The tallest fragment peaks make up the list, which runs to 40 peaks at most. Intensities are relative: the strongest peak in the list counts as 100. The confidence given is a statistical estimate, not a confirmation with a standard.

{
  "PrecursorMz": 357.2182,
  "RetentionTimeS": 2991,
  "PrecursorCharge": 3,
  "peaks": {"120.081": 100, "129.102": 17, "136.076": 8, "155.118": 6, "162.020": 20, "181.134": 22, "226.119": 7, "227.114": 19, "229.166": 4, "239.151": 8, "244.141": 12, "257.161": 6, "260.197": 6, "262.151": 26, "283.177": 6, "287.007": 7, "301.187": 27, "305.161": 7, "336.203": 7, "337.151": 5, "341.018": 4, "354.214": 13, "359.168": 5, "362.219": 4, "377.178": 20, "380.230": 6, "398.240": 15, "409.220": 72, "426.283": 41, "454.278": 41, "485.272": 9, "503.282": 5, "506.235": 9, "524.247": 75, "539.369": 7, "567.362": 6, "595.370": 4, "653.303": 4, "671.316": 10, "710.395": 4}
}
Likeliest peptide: SRPLLENKL
Probability: 90%
Elemental formula: C47H84N14O14
Matched intensity: 22%
Bond coverage: 4 of 8
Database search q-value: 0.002
Protein: U2 snRNP-associated SURP motif-containing protein (U2SURP, O15042)
Protein positions: 73-81
Protein's organism: Homo sapiens
Matched peaks: 227.11 b2-NH3 | 244.14 b2 | 260.20 y2 | 426.28 a4 | 454.28 b4 | 485.27 y4-H2O | 503.28 y4 | 539.37 a5 | 567.36 b5

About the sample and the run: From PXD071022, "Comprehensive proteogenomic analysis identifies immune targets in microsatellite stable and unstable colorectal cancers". Species sampled: Homo sapiens. Recorded for this sample: material: primary tumor tissue (colon); clinical group: colorectal adenocarcinoma; extract: HLA class I peptides (W6/32 immunoprecipitation). No protease was added before measurement. The measurements were made on Orbitrap Ascend.